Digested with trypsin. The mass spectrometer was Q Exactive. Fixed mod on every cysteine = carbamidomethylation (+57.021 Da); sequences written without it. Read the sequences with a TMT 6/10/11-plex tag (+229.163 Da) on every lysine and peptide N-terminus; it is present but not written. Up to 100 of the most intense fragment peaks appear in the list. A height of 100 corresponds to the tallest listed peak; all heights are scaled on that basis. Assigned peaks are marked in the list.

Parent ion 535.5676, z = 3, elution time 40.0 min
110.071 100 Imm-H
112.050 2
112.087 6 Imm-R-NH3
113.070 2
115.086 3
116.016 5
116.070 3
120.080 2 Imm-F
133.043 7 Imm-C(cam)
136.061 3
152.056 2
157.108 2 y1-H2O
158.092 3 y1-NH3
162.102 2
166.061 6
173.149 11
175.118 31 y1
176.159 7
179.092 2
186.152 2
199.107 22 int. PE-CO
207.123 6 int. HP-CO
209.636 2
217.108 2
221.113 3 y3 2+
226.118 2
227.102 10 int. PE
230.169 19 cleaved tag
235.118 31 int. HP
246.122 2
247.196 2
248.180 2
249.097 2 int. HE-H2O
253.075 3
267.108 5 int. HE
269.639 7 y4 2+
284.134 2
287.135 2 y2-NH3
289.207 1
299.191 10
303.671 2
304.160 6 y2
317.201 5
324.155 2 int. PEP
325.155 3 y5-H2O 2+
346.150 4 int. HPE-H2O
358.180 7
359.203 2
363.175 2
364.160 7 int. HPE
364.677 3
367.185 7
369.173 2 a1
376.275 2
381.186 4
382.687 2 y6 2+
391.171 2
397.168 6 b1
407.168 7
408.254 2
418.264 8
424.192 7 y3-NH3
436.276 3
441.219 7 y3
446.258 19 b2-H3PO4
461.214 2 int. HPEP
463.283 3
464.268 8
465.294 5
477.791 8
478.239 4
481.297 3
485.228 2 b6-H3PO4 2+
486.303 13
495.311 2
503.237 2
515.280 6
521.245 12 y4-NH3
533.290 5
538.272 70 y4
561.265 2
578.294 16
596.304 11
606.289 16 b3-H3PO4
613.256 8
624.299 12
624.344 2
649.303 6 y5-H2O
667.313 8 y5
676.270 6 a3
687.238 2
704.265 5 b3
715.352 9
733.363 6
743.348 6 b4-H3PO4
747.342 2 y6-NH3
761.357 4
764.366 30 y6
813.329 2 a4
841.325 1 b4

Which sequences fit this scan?
S(+79.97)FCHPEPHER 99%

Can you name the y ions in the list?
y1, y2, y3, y4, y5 and y6.

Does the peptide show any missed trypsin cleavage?
None present.

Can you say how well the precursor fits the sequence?
Calculated m/z 535.5675 implies an error of +0.3 ppm.